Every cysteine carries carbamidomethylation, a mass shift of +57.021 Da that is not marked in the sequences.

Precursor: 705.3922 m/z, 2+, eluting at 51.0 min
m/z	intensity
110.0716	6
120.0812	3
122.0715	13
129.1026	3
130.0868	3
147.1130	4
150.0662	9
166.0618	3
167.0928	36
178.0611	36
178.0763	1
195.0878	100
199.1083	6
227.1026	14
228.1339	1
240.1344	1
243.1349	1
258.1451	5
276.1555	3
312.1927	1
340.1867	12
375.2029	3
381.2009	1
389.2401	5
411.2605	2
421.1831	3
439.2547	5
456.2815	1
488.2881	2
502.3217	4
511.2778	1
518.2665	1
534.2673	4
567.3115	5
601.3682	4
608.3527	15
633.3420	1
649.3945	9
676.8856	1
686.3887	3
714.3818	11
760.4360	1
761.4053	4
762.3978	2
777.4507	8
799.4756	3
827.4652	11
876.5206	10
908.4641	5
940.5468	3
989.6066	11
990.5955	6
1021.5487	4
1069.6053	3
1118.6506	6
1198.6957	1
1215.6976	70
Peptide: GHPEIVQFLLEK
Probability: 99%
Mods: none
Theoretical neutral mass: 1408.7715 Da
Precursor mass error: -1.1 ppm
Share of listed intensity explained: 78%
Backbone bonds with an ion: 11 of 11
Observed mass: 1408.770 Da
Annotated peaks: y1 at 147.1130 | y2 at 276.1555 | y3 at 389.2401 | y4 at 502.3217 | y5 at 649.3945 | y6 at 777.4507 | y7 at 876.5206 | y8 at 989.6066 | y9 at 1118.6506 | y10 at 1215.6976 | y10^2+ at 608.3527 | y11^2+ at 676.8856 | b2 at 195.0878 | b4 at 421.1831 | b5 at 534.2673 | b6 at 633.3420 | b7^2+ at 381.2009 | b8 at 908.4641 | b9 at 1021.5487 | b9^2+ at 511.2778 | y1-H2O at 129.1026 | y1-NH3 at 130.0868 | y2-H2O at 258.1451 | a2 at 167.0928 | PE-CO internal at 199.1083 | PE internal at 227.1026 | VQ internal at 228.1339 | EI internal at 243.1349 | PEI internal at 340.1867 | VQF internal at 375.2029 | PEIV internal at 439.2547 | IVQF internal at 488.2881 | PEIVQ internal at 567.3115 | PEIVQF internal at 714.3818 | immonium H at 110.0716 | immonium F at 120.0812

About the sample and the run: Source organism: Homo sapiens. For these spectra the fragmentation method was HCD.